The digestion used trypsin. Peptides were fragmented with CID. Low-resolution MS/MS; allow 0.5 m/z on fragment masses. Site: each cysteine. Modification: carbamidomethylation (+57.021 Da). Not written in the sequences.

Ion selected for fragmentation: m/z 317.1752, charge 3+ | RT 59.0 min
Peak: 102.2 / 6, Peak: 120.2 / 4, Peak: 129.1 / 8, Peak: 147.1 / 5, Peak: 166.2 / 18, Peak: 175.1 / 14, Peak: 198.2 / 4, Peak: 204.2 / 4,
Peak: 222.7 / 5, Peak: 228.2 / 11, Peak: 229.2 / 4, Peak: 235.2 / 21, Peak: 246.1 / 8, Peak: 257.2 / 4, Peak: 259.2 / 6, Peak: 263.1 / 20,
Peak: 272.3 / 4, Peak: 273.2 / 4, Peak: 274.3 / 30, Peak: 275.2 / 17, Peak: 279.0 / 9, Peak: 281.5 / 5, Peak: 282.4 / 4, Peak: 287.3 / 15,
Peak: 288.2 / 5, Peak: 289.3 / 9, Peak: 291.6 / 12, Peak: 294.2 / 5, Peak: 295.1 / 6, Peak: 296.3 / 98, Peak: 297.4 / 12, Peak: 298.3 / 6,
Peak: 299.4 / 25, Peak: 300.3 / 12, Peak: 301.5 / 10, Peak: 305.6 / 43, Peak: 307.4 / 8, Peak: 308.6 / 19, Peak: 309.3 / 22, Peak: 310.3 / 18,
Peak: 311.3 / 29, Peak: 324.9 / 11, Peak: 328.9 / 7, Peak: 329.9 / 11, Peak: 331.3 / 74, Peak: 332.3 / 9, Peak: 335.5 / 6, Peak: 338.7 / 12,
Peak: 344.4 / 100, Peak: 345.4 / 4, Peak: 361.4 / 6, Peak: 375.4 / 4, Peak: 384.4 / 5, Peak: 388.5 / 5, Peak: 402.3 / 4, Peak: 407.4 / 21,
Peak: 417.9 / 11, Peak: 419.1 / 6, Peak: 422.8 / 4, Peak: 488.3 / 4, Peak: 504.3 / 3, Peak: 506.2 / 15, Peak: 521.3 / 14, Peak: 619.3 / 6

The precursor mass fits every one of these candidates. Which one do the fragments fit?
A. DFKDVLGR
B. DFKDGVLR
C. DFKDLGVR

Answer: C (DFKDLGVR). Matches among the b and y ions: 8 for A, 10 for B and 13 for C.

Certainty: 0.99
Identified fragments: 344.4 -> y6++ | 331.3 -> y3 | 274.3 -> y2 | 311.3 -> precursor-H2O+++ | 235.2 -> a2 | 263.1 -> b2 | 166.2 -> y3++ | 506.2 -> b4 | 175.1 -> y1 | 338.7 -> b6++ | 417.9 -> y7++ | 619.3 -> b5 | 222.7 -> y4++ | 257.2 -> y2-NH3 | 120.2 -> F immonium